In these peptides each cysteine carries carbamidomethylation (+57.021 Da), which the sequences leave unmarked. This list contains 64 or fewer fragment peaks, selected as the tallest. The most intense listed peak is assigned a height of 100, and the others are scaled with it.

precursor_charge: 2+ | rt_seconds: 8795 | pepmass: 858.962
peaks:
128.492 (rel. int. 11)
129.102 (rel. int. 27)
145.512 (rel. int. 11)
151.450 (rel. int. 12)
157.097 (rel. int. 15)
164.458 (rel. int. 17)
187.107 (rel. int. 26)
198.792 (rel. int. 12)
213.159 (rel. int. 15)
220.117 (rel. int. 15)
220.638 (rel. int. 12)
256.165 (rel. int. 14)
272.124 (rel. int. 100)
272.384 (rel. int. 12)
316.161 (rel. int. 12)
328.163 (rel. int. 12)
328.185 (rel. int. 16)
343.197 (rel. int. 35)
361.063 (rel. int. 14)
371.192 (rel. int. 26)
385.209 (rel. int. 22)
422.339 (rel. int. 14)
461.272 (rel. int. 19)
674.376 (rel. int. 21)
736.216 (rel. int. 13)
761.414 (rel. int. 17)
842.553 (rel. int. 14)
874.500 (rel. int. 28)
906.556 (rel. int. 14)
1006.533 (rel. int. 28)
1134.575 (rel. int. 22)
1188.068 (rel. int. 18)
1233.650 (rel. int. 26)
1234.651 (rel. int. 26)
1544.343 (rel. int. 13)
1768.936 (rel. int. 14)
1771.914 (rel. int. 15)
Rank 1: GVDVIVEMLSNVNLSK
Match confidence: 99%
Next best: none close
Molecular formula: C74H129N19O25S; Calculated mass: 1715.9128 Da; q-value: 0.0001; Protein: Crystallin, zeta (quinone reductase) (CRYZ, A0A671VR93); Residues: 217-232; Order taken from the database: G1-V2, E7-M8, N11-V12, N13-K16
Peak labels: 129.10 a2, 157.10 b2, 213.16 int VI, 272.12 b3, 328.16 int NVN, 328.19 int DVI, 343.20 a4, 371.19 b4, 461.27 y4, 674.38 y6, 761.41 y7, 874.50 y8, 1134.58 y10, 1233.65 y11, 1234.65 y11 iso1

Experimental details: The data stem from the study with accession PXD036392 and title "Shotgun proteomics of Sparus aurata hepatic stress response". Sample origin: Sparus aurata. The sample: material: liver; trial: net handling; time: 45 days. The peptides result from digestion with trypsin. Instrument | Q Exactive.